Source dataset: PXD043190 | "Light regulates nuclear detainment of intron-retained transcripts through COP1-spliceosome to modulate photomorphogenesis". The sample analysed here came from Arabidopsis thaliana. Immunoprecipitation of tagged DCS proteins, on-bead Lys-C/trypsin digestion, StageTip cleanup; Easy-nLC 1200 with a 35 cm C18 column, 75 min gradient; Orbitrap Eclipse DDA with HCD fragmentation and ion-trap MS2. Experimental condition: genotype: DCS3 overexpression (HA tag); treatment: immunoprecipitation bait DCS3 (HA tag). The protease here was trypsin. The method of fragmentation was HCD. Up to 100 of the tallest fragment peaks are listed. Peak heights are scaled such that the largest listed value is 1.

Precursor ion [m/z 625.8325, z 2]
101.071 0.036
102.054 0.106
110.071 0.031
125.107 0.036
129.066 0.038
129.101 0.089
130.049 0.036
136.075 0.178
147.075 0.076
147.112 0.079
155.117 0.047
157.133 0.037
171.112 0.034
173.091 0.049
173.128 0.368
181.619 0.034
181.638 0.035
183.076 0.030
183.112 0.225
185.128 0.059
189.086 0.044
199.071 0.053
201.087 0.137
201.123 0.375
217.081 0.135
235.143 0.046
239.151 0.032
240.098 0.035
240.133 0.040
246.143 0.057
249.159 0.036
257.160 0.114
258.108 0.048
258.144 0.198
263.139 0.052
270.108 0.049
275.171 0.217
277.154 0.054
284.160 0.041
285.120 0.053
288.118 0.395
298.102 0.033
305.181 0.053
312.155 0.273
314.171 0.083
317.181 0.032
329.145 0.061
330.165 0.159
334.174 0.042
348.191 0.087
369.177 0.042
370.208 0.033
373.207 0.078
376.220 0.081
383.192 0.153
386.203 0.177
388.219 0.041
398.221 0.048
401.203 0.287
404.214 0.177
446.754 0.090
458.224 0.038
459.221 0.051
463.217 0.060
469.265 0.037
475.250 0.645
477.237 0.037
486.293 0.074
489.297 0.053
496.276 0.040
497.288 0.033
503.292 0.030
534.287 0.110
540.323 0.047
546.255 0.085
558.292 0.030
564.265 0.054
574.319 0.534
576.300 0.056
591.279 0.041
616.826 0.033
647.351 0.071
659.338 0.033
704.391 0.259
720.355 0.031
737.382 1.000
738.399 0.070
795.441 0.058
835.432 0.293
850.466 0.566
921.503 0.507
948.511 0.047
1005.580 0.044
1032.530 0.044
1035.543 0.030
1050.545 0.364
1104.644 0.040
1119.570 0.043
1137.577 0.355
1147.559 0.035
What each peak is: immonium Q (101.071), immonium E (102.054), y1-H2O (129.101), immonium Y (136.075), y1 (147.112), internal-AL-CO (157.133), internal-VA (171.112), internal-EA-CO (173.091), a2 (173.128), internal-EA-H2O (183.076), b2-H2O (183.112), internal-AL (185.128), internal-SE-CO (189.086), internal-SE-H2O (199.071), internal-EA (201.087), b2 (201.123), internal-SE (217.081), internal-YV-CO (235.143), internal-EQ-H2O (240.098), internal-LY-CO (249.159), y2-H2O (257.160), internal-EQ (258.108), y2-NH3 (258.144), internal-YV (263.139), internal-SEA-H2O (270.108), y2 (275.171), internal-LY (277.154), internal-SEA (288.118), b3-H2O (312.155), internal-EAL (314.171), internal-AEQ (329.145), b3 (330.165), internal-YVA (334.174), internal-ALY (348.191), a4 (373.207), internal-LYV (376.220), b4-H2O (383.192), y3-H2O (386.203), b4 (401.203), y3 (404.214), y4-NH3 (458.224), internal-YVAE (463.217), y4 (475.250), internal-EALY (477.237), b5-H2O (496.276), y5 (574.319), p-H2O++ (616.826), b6-H2O (659.338), y6-NH3 (720.355), y6 (737.382), y7 (850.466), y8 (921.503), y9-H2O (1032.530), y9 (1050.545), y10-H2O (1119.570), y10 (1137.577)
Suggested sequence: LSEALYVAEQK, 0.99
Chemical formula: C56H91N13O19; Precursor mass error: -4.0 ppm; Bonds covered: 10 of 10; Measured neutral mass: 1249.650 Da; Order not shown by the fragments: none